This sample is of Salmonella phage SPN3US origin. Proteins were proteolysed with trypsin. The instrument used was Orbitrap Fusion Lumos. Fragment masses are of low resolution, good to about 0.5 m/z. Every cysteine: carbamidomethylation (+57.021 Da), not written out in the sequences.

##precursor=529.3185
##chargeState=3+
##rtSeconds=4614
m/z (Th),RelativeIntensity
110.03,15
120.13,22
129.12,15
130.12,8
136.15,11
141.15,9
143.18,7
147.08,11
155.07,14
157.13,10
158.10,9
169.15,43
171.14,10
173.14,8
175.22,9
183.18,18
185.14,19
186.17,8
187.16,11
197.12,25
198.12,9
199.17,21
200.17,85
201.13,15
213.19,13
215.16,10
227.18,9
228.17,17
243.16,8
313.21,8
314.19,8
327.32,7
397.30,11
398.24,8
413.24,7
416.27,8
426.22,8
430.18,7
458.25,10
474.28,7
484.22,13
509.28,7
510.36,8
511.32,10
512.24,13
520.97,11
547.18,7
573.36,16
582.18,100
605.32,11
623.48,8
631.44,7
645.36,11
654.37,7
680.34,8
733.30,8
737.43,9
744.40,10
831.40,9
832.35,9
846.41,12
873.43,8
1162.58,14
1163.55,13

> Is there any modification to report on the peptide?
No.

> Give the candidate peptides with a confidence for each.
{"NLPVPTNLNLIHLK": "99%"}

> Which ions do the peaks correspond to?
110.03,imm(H)
129.12,y1-H2O
147.08,y1
199.17,y3++
200.17,a2
228.17,b2
243.16,y2-NH3
397.30,y3
416.27,b8-H2O++
426.22,y7++
510.36,y4
582.18,y10++
605.32,b6-NH3 or y5-H2O
623.48,y5
631.44,y11++
680.34,y12++
737.43,y6
831.40,b8-H2O
1162.58,y10
1163.55,y10 isotope

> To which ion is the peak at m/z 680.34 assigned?
The m/z 680.34 peak is y12++, meaning the last 12 residues (PVPTNLNLIHLK), charge 2+.

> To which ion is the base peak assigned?
The identity of the m/z 582.18 peak is y10++: the last 10 residues (PTNLNLIHLK), charge 2+.

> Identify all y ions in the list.
y1, y3, y4, y5, y6, y7, y10, y11 and y12.